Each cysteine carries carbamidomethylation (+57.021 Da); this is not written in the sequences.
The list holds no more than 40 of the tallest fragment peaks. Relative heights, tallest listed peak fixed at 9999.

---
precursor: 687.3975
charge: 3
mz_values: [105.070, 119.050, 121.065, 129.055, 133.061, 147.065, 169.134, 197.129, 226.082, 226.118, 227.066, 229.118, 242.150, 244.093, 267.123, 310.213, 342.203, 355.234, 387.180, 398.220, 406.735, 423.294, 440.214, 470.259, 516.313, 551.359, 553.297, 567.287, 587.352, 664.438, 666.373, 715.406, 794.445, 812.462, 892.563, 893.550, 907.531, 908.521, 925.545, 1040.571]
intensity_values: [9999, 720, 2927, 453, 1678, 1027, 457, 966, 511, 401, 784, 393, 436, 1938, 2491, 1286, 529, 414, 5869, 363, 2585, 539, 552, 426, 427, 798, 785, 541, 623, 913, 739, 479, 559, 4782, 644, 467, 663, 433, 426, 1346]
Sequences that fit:
1) DQPVILQLLDLPQAQAAVK (confidence 99%)
Mass error: +1.4 ppm; Backbone bonds with an ion: 11 of 18; From protein: Malate dehydrogenase 1 (mdh1, Q2T7J2); Protein's organism: Burkholderia thailandensis; Order taken from the database: D1-Q2, P3-V4, L6-Q7, Q15-K19
Peaks accounted for: 812.462 is y8, 406.735 is y8++, 244.093 is b2, 1040.571 is y10, 310.213 is internal PVI, 664.438 is internal PVILQL, 551.359 is internal PVILQ, 553.297 is b5, 227.066 is b2-NH3, 907.531 is b8, 587.352 is y6, 794.445 is b7, 440.214 is b4, 567.287 is internal PQAQAA, 423.294 is internal PVIL, 342.203 is internal LLD, 226.082 is b2-H2O, 715.406 is y7, 242.150 is internal AAV, 908.521 is y9-NH3, 516.313 is y5, 470.259 is internal QLLD, 925.545 is y9, 355.234 is internal ILQ, 398.220 is y8-NH3++

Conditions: Organisms in this study: Homo sapiens and Burkholderia thailandensis. Experimental condition: extract: total lysate (input); fraction: gel band 9. Enzyme: trypsin. The data come from Q Exactive.